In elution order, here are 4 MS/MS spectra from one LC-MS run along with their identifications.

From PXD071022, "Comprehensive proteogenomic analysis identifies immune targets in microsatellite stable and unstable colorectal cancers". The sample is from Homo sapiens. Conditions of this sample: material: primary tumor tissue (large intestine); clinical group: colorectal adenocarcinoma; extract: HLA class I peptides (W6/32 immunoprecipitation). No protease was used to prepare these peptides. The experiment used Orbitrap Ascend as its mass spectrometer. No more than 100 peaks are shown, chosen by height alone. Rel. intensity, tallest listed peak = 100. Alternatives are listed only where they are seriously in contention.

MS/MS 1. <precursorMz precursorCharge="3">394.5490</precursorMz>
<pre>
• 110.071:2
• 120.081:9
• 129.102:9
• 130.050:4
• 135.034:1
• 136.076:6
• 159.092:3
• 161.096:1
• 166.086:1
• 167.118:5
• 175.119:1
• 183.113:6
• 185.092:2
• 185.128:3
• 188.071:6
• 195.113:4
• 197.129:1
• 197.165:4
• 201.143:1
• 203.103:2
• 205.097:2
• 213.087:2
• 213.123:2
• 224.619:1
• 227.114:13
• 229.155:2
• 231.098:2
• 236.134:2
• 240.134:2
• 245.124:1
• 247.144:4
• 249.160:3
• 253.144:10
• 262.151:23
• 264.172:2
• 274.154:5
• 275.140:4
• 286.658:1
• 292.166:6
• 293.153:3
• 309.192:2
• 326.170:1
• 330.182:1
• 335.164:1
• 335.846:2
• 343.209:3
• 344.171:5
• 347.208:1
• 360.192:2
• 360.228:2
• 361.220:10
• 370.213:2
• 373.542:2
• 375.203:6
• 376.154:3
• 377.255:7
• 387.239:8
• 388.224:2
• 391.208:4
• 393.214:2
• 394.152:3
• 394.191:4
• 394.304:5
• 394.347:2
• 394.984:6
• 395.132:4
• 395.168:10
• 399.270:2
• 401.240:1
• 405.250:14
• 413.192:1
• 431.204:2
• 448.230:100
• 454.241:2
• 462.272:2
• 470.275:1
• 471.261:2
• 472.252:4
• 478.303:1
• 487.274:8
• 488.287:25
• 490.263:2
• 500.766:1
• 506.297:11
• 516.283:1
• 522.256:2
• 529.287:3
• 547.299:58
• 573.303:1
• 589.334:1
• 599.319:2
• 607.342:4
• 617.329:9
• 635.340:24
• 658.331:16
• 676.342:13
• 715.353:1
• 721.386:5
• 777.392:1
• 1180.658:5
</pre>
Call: KYITEVSRW
Assignment confidence: almost certain
Bonds covered: 6 of 8; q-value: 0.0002
Peak annotations:
Imm-Y 136.076
Imm-W 159.092
internal TE-CO 203.103
y1+ 205.097
internal TE-H2O 213.087
y3++ 224.619
internal TE 231.098
a2+ 264.172
y4++ 274.154
b2-NH3+ 275.140
b2+ 292.166
internal VSR 343.209
y2-NH3+ 344.171
a3+ 377.255
b3-H2O+ 387.239
b3-NH3+ 388.224
b3+ 405.250
y3-NH3+ 431.204
y3+ 448.230
internal EVSR 472.252
a4+ 478.303
b4-H2O+ 488.287
b4+ 506.297
y4-H2O+ 529.287
y4+ 547.299
a5+ 607.342
b5-H2O+ 617.329
b5+ 635.340
y5-H2O+ 658.331
y5+ 676.342
y6+ 777.392

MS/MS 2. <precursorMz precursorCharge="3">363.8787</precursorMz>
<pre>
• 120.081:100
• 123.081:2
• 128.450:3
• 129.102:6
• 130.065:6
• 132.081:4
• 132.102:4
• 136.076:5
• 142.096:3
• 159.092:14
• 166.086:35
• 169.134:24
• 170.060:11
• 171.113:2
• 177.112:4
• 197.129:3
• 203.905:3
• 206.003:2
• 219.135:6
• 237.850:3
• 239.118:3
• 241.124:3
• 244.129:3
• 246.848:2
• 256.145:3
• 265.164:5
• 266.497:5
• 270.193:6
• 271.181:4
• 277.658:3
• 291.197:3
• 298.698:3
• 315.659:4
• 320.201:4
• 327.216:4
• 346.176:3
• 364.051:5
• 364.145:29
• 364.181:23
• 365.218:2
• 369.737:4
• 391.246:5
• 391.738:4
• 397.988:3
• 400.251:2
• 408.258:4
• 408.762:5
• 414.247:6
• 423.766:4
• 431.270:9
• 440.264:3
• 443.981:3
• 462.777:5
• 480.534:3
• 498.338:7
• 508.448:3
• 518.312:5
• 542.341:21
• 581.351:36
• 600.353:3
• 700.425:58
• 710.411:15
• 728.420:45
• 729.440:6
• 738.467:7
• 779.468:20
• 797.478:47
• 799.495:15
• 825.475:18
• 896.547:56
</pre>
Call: RLGSKWPVF
Assignment confidence: almost certain
Bonds covered: 7 of 8; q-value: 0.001
Peak annotations:
Imm-F 120.081
Imm-W 159.092
y1+ 166.086
b2+ 270.193
b3+ 327.216
b4+ 414.247
b8++ 462.777
b5+ 542.341
a6+ 700.425
b6-H2O+ 710.411
b6+ 728.420
a7+ 797.478
b7+ 825.475

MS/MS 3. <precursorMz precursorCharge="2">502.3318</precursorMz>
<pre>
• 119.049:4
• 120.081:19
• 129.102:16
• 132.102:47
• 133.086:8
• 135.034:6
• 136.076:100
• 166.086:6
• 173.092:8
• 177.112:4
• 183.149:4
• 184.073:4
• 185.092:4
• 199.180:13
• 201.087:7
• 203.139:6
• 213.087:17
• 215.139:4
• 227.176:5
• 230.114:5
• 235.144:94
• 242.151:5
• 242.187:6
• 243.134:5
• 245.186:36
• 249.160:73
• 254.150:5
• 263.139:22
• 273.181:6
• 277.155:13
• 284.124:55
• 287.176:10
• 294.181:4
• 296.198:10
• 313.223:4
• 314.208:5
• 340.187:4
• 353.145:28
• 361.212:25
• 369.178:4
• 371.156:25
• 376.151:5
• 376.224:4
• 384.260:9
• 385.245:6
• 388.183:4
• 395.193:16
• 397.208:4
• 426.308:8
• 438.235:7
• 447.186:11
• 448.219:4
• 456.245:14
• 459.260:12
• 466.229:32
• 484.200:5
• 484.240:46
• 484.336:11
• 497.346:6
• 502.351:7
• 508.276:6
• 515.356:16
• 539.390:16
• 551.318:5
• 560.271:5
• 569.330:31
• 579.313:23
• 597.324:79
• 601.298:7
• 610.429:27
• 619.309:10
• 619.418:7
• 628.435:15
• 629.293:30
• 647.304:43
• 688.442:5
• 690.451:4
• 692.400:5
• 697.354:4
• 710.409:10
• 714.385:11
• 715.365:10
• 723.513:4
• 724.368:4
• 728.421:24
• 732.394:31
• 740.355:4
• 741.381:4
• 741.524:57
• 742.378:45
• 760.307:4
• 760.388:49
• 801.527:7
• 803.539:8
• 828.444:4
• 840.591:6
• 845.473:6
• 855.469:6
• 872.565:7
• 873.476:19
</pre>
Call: YVLLKALAL
Assignment confidence: almost certain
Bonds covered: 7 of 8; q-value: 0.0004
Peak annotations:
y1+ 132.102
Imm-Y 136.076
y2+ 203.139
a2+ 235.144
b2+ 263.139
internal LKA 313.223
b3+ 376.224
internal KALA 384.260
internal LLKA 426.308
y5+ 515.356
y6+ 628.435
b6+ 688.442
y7+ 741.524
b7+ 801.527
y8+ 840.591
b8+ 872.565

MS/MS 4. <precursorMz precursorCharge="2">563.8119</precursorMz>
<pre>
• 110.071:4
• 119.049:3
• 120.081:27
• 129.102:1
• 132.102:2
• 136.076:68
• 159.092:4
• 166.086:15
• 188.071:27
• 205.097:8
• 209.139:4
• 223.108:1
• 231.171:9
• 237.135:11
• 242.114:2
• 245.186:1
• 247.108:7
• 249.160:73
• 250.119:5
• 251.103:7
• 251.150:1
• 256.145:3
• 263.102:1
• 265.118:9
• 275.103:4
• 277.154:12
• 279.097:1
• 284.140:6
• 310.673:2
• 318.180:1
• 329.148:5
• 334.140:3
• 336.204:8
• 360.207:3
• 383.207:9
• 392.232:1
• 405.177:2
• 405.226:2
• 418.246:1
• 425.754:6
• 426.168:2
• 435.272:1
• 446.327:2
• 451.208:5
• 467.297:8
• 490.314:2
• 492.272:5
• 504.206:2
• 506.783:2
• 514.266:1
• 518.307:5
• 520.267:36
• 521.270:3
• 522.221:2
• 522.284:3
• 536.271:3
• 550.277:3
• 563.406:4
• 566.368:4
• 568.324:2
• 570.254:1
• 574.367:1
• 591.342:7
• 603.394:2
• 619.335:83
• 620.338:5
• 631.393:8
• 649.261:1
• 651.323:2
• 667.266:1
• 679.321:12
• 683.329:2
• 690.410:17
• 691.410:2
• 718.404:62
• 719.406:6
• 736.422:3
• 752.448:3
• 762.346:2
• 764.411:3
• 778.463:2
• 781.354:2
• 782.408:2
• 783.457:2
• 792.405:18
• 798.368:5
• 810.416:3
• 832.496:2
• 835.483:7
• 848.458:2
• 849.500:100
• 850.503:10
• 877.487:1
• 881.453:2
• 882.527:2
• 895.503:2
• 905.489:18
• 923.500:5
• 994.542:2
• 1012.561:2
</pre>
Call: NYITIKDFL
Assignment confidence: highly likely
Bonds covered: 6 of 8; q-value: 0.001
Peak annotations:
Imm-F 120.081
y1+ 132.102
Imm-Y 136.076
a2+ 250.119
y6-NH3++ 360.207
y8++ 506.783
y4+ 522.284
y6-H2O+ 718.404
y6-H2O+ isotope 719.406
y6+ 736.422
y7-NH3+ 832.496
b7+ 848.458
y7+ 849.500
y7+ isotope 850.503
y8-H2O+ 994.542
y8+ 1012.561